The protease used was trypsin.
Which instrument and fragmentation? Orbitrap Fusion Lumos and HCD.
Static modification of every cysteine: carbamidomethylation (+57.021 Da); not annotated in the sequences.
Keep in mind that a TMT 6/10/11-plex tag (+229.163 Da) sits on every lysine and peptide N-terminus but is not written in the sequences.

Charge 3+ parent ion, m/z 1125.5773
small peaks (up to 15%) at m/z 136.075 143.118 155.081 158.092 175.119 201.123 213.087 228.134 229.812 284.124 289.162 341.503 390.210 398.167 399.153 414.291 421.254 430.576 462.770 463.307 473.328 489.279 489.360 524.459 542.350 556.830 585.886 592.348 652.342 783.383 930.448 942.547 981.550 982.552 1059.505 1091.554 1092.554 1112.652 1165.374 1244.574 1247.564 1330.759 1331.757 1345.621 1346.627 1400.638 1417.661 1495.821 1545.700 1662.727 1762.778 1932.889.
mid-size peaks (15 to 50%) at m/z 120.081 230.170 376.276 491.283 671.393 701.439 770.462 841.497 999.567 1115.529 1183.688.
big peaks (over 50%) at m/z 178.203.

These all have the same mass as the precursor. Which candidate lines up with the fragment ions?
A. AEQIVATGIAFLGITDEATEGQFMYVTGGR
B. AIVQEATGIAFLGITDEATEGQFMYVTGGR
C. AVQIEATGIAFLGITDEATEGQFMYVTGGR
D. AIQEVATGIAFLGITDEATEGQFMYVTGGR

AIQEVATGIAFLGITDEATEGQFMYVTGGR, candidate D. b and y ions with a match: 19 for A, 19 for B, 18 for C and 21 for D.

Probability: 99%
Ion assignments: 999.567 [b8], 671.393 [b4], 770.462 [b5], 841.497 [b6], 1115.529 [y10], 1183.688 [b10], 120.081 [Imm-F], 230.170 [whole tag], 390.210 [y4], 1112.652 [b9], 1346.627 [y12 13C], 652.342 [y6], 942.547 [b7], 930.448 [y8], 1345.621 [y12], 982.552 [b8-H2O 13C], 1331.757 [b11 13C], 489.279 [y5], 1244.574 [y11], 981.550 [b8-H2O], 1545.700 [y14], 542.350 [b3], 289.162 [y3], 783.383 [y7], 1330.759 [b11], 201.123 [VT internal], 136.075 [Imm-Y], 175.119 [y1], 414.291 [b2], 158.092 [y1-NH3]